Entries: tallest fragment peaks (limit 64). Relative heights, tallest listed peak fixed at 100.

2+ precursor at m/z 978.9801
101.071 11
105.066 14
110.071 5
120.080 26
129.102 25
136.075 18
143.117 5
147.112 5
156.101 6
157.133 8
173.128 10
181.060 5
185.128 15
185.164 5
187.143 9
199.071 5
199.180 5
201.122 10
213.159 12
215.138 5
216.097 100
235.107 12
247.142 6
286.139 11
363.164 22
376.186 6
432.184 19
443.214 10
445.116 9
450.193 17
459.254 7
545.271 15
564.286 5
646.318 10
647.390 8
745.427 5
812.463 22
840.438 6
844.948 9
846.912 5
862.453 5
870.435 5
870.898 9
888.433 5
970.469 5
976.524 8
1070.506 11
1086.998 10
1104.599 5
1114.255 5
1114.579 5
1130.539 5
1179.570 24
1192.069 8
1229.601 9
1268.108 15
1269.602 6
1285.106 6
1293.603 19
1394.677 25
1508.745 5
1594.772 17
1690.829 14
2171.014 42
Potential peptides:
1. SQFSLTNGM(+15.99)YPHK(+72.02)LVF	weak
Neutral mass: 1955.946 Da
Ions assigned:
101.07: Imm-Q
110.07: Imm-H
120.08: Imm-F
136.08: Imm-Y
173.13: int SL-CO
185.16: int LV-CO
187.14: int LT-CO
199.07: b2-NH3
201.12: int SL
213.16: int LV
215.14: int LT
216.10: b2
235.11: int FS
247.14: y2-H2O
363.16: b3
432.18: b4-H2O
450.19: b4
545.27: b5-H2O
646.32: b6-H2O
812.46: y6
846.91: b14++
970.47: p-NH3++
1179.57: y9
1293.60: y10
1394.68: y11
1594.77: y13

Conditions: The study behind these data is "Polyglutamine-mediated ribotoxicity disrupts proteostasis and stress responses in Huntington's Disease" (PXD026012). The study covers Homo sapiens and Mus musculus. Sample conditions: method: HCD, Orbitrap MS/MS peak list (MaxQuant). The peptides come from proteins digested with trypsin. These are deconvoluted peaks, so an ion of higher charge, the precursor included, can appear at its 1+ m/z.